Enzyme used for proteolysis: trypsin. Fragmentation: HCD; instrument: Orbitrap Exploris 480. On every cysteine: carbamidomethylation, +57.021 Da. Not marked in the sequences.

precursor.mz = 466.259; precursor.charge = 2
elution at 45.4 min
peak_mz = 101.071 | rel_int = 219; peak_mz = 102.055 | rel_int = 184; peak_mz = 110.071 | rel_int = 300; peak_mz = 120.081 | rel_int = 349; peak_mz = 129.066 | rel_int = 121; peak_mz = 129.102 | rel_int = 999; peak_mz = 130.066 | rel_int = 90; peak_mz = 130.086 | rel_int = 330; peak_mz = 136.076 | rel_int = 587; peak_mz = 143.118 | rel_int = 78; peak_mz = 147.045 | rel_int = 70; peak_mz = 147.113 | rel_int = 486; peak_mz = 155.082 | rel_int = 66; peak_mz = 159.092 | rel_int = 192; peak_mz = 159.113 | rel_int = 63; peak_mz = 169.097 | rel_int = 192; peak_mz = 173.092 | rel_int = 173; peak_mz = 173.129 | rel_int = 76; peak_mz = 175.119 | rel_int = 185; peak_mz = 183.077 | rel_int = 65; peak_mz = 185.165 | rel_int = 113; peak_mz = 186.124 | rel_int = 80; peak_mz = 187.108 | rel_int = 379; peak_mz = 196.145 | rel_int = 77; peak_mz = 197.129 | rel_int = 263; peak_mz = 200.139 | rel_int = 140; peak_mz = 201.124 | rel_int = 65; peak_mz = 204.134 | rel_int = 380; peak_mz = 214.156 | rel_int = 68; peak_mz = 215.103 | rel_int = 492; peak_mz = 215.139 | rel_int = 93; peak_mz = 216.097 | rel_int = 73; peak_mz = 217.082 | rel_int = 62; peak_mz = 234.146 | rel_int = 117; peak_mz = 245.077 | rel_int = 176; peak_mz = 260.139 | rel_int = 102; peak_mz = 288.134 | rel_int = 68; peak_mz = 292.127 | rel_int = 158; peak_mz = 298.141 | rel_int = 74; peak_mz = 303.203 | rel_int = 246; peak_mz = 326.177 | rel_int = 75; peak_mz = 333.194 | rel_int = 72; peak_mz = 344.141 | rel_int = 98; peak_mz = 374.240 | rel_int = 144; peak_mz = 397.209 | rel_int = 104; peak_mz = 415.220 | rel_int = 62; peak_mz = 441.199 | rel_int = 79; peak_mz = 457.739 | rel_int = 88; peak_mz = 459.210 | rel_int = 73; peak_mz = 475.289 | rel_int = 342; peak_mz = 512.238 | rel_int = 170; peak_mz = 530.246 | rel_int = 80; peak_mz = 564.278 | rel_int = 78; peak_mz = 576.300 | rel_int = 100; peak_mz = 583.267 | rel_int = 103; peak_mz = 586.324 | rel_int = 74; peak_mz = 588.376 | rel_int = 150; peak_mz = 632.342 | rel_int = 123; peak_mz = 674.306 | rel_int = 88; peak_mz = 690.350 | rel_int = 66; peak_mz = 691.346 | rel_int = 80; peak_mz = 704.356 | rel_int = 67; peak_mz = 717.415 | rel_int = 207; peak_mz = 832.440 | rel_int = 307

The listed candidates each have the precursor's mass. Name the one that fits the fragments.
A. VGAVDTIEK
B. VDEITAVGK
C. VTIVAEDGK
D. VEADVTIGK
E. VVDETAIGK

The answer is B.

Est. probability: 0.99
Marked peaks:
imm(E) 102.055
y1-H2O 129.102
y1-NH3 130.086
y1 147.113
y2-H2O 186.124
a2 187.108
y2 204.134
b2 215.103
y3 303.203
y4 374.240
internal EITA 415.220
internal DEIT 459.210
y5 475.289
y6 588.376
y7 717.415
y8 832.440